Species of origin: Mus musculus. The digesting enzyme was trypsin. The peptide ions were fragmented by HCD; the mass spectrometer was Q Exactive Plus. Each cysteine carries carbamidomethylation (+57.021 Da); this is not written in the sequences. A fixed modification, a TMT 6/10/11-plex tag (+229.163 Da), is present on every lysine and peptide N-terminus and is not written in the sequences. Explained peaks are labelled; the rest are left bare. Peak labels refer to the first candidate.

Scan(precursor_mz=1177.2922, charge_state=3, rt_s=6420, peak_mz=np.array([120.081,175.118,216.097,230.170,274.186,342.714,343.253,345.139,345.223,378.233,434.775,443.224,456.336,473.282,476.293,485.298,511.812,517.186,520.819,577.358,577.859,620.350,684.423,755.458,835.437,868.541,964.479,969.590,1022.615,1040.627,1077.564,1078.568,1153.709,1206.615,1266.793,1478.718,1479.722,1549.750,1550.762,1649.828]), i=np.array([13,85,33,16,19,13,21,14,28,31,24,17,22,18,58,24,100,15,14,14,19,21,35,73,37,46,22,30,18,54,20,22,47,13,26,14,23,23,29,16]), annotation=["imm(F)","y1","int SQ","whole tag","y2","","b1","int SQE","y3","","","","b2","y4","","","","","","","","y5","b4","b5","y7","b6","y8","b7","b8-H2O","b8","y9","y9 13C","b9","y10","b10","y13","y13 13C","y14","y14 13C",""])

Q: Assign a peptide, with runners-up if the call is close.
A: LINNAITALLSQEGDVVASNAELESQFQAVR (99%)

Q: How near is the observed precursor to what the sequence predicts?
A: -2.2 ppm, based on a calculated m/z of 1177.2948.

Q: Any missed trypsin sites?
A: None were missed.